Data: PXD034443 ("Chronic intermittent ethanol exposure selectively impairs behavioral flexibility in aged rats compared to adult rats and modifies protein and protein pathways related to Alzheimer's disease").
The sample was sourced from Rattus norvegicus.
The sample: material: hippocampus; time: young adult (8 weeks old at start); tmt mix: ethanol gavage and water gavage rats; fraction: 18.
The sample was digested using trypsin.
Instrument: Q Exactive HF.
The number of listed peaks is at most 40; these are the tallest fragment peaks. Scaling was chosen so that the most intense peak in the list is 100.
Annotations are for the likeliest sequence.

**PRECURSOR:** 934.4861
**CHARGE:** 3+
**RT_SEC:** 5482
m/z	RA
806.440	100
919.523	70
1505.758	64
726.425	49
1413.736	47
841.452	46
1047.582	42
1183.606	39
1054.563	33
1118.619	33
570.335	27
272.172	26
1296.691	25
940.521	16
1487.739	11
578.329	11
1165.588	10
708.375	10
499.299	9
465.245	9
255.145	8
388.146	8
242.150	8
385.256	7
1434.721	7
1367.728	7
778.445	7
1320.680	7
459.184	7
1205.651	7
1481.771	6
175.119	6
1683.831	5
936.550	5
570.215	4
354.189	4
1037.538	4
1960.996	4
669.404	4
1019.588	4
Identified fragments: 175.119 y1 +R | 272.172 y2 +P | 385.256 y3 +L | 499.299 y4 +N | 570.335 y5 +A | 669.404 y6 +V | 726.425 y7 +G | 841.452 y8 +D | 940.521 y9 +V | 1054.563 y10 +N | 1183.606 y11 +E | 1296.691 y12 +L | 1367.728 y13 +A | 1481.771 y14 +N | 1683.831 y16 +SD | 465.245 b1 +(+304.21)-C(+57.02) | 578.329 b2 +L | 806.440 b4 +EV | 919.523 b5 +L | 1047.582 b6 +Q | 1118.619 b7 +A | 1205.651 b8 +S | 1320.680 b9 +D | 1434.721 b10 +N | 1505.758 b11 +A | 1960.996 b15 | 255.145 y2-NH3 | 1037.538 y10-NH3 | 1165.588 y11-H2O | 1487.739 b11-H2O | 778.445 a4 | 1019.588 a6 | 242.150 LQ internal | 388.146 ASDN internal
Candidate: (+304.21)-C(+57.02)LEVLQASDNALENVDGVANLPR
Reliability: confident, 99%
Alternatives: none
Formula: C112[13C]7H198N32[15N]2O41S | Monoisotopic mass: 2800.4350 Da | Mass error: +0.5 ppm | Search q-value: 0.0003 | Protein match: Geranylgeranyl transferase type-2 subunit alpha (Rabggta, Q08602) | Species: Rattus norvegicus | Observed mass: 2800.436 Da | Order not shown by the fragments: E3-V4